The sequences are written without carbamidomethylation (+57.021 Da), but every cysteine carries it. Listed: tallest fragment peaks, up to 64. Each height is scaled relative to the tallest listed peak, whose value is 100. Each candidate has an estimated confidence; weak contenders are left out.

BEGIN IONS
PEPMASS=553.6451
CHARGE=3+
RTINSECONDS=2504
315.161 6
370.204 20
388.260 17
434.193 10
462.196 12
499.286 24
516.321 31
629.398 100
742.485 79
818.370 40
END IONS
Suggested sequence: AEGGFLGADVILQQLK, probability 90%
Formula: C75H123N19O23 | Calculated mass: 1657.9039 Da | Mass error: +5.7 ppm | Share of listed intensity explained: 89% | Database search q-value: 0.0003 | Observed mass: 1657.913 Da
Matched peaks: 388.260 y3, 516.321 y4, 629.398 y5, 742.485 y6, 462.196 b5, 818.370 b9, 499.286 y4-NH3

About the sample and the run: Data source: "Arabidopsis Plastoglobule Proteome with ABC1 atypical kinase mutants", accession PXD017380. The sample was sourced from Arabidopsis thaliana. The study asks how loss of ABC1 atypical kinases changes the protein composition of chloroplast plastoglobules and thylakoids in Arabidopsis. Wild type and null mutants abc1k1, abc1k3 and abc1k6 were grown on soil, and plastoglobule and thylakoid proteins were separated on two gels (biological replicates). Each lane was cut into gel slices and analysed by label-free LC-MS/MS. Experimental condition: strain: Col-0; time: 2.5 weeks growth; medium: soil, 16 hour photoperiod. The digest was prepared with trypsin. Instrument for these spectra: Q Exactive.